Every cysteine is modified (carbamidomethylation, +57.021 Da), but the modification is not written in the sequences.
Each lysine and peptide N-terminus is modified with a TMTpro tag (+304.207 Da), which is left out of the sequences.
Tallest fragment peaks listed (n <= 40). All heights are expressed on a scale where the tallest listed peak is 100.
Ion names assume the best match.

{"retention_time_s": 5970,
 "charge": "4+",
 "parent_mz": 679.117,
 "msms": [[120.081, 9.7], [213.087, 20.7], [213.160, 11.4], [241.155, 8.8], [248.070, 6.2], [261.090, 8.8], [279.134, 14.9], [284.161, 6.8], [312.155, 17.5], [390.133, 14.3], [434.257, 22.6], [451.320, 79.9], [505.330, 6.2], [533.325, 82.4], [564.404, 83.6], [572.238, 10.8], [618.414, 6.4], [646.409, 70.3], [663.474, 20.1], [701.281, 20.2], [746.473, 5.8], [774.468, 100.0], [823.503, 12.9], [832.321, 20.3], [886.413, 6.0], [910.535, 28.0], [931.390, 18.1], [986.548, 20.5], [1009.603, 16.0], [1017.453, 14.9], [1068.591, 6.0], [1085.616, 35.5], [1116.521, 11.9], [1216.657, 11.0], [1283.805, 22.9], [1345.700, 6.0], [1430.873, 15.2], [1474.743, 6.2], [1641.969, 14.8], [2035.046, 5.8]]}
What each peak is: 451.320 y1 +K | 564.404 y2 +I | 663.474 y3 +V | 823.503 y4 +C | 910.535 y5 +S | 1009.603 y6 +V | 434.257 b1 +E | 533.325 b2 +V | 646.409 b3 +I | 774.468 b4 +Q | 986.548 b6 +PD | 1085.616 b7 +V | 1216.657 b8 +M | 1345.700 b9 +E | 1474.743 b10 +E | 1068.591 b7-NH3 | 505.330 a2 | 618.414 a3 | 746.473 a4 | 213.087 int(PD) | 213.160 int(VI) | 248.070 int(SC) | 261.090 int(ME) | 312.155 int(PDV) | 390.133 int(MEE) | 572.238 int(PDVME) | 701.281 int(PDVMEE)
ID: EVIQPDVMEEMVVSCVIK, 0.99
Monoisotopic mass: 2712.4397 Da | Intensity explained: 81% | Bond coverage: 15 of 17 | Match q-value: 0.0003 | Protein: HECT domain E3 ubiquitin protein ligase 4 (Hectd4, A0A8I5ZZM0) | Protein's organism: Rattus norvegicus | Neutral mass: 2712.439 Da | Order not fixed by the main ion series: P5-D6, M11-V12

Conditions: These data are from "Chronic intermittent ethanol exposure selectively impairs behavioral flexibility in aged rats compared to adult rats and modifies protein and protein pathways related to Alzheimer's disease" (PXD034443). The sample comes from Rattus norvegicus. The sample: material: hippocampus; time: aged (70 weeks old at start); tmt mix: ethanol gavage and water gavage rats; fraction: 22. Digested with trypsin. Acquisition instrument: Q Exactive HF.